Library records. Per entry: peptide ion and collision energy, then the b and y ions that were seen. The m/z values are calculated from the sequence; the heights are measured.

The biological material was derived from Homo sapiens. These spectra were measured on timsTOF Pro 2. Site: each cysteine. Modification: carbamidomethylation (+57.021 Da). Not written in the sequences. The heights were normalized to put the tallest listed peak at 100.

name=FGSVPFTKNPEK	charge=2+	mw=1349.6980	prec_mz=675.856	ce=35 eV
# Ion m/z|RelativeIntensity|label
205.097|63|b2
276.155|41|y2
292.129|27|b3
373.208|24|y3
487.251|41|y4
488.250|44|b5
716.394|68|y6
960.515|100|y8
1059.583|48|y9
1204.600|24|b11

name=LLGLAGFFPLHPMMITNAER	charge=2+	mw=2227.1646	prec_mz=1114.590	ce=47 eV
# Ion m/z|RelativeIntensity|label
590.289|17|y5
672.408|39|b7
703.373|64|y6
819.476|16|b8
834.414|64|y7
1029.613|80|b10
1062.507|38|y9
1166.672|69|b11
1409.703|100|y12
1525.806|34|b14
1556.771|16|y13

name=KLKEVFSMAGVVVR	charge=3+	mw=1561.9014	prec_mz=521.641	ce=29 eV
# Ion m/z|RelativeIntensity|label
274.187|31|y2
370.281|10|b3
373.234|4|b6^2
373.256|23|y3
472.324|31|y4
483.266|5|y9^2
499.324|13|b4
529.346|71|y5
595.834|37|b11^2
597.321|7|y11^2
598.392|4|b5
600.383|100|y6
731.423|17|y7
818.455|53|y8
832.493|8|b7
965.524|4|y9
1064.592|4|y10
1091.592|9|b10
1190.660|5|b11
1193.635|12|y11

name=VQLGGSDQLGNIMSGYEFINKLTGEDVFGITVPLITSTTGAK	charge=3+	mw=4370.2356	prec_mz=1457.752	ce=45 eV
# Ion m/z|RelativeIntensity|label
455.261|47|b5
778.430|15|y8
988.567|35|y10
1087.636|16|y11
1238.189|31|y24^2
1313.652|13|b13
1457.705|100|b15
1457.776|51|y27^2
1505.857|15|y15
1507.234|13|b28^2
1592.287|96|b30^2

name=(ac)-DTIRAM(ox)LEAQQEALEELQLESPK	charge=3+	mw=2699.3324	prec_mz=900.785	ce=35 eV
# Ion m/z|RelativeIntensity|label
430.221|35|b7^2
460.240|28|y4
472.258|16|y8^2
494.742|26|b8^2
536.780|100|y9^2
594.290|71|b10^2
701.383|70|y6
722.840|99|b12^2
814.901|53|b14^2
821.420|53|y14^2
856.939|85|y15^2
879.422|74|b15^2
921.460|48|y16^2
943.509|47|y8
988.477|12|b8
1229.094|89|b21^2
1315.631|11|b11
1628.795|13|b14

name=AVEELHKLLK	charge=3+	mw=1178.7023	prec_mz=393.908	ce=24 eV
# Ion m/z|RelativeIntensity|label
260.197|53|y2
319.721|100|y5^2
373.281|52|y3
376.263|87|y6^2
501.376|78|y4
505.306|85|y8^2
554.840|65|y9^2
638.435|33|y5
807.436|67|b7
880.561|52|y7
1009.604|18|y8

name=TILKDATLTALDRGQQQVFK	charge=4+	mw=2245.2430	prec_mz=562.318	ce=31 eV
# Ion m/z|RelativeIntensity|label
294.181|73|y2
325.187|100|y5^2
495.778|38|y8^2
521.308|14|y4
553.291|29|y9^2
571.345|40|b5
609.833|63|y10^2
642.382|14|b6
645.352|45|y11^2
695.875|71|y12^2
743.430|64|b7
799.449|42|b15^2
838.460|14|y15^2
895.973|14|y16^2

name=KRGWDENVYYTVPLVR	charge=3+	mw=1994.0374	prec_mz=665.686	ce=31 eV
# Ion m/z|RelativeIntensity|label
322.169|30|b5^2
387.271|46|y3
443.712|54|b7^2
484.324|41|y4
493.246|53|b8^2
574.778|51|b9^2
583.393|7|y5
643.331|18|b5
656.309|24|b10^2
684.440|100|y6
706.833|7|b11^2
756.367|8|b12^2
772.374|15|b6
847.504|46|y7
886.417|20|b7
985.485|34|b8
1010.567|7|y8
1109.635|8|y9
1148.548|7|b9